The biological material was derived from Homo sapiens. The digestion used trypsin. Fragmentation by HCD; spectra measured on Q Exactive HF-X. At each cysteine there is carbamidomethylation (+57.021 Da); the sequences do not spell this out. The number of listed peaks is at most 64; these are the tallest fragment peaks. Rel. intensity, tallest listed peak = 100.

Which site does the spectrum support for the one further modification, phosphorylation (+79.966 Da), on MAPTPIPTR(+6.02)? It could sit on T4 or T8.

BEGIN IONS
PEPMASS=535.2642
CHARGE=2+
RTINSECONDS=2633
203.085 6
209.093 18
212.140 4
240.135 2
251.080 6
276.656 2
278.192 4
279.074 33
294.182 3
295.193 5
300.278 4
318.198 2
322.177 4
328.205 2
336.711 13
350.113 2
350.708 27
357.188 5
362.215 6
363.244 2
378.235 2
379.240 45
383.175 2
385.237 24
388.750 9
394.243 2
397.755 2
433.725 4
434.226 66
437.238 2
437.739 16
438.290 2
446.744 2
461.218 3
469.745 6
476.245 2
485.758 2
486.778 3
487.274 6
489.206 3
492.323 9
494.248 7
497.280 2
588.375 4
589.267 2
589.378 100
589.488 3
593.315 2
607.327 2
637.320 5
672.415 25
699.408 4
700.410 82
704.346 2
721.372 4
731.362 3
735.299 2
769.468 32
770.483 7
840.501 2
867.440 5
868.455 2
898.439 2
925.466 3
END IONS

The modification is placed on T4, which gives MAPT(+79.97)PIPTR(+6.02). Compatible with y3 at 379.240, y4 at 492.323 and y5 at 589.378: T4. Not compatible: T8.

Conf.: 99%
Explained peaks: y3 at 379.240, y4 at 492.323, y5 at 589.378, y5^2 at 295.193, y7 at 867.440, y7^2 at 434.226, y8^2 at 469.745, b2 at 203.085, y3-NH3 at 362.215, y6-H3PO4 at 672.415, y6-H3PO4^2 at 336.711, y7-H3PO4 at 769.468, y7-H3PO4^2 at 385.237, y8-H3PO4 at 840.501, b4-H3PO4 at 383.175, b6-H3PO4 at 593.315, PT(+79.97)-CO internal at 251.080, PT(+79.97) internal at 279.074, APT(+79.97) internal at 350.113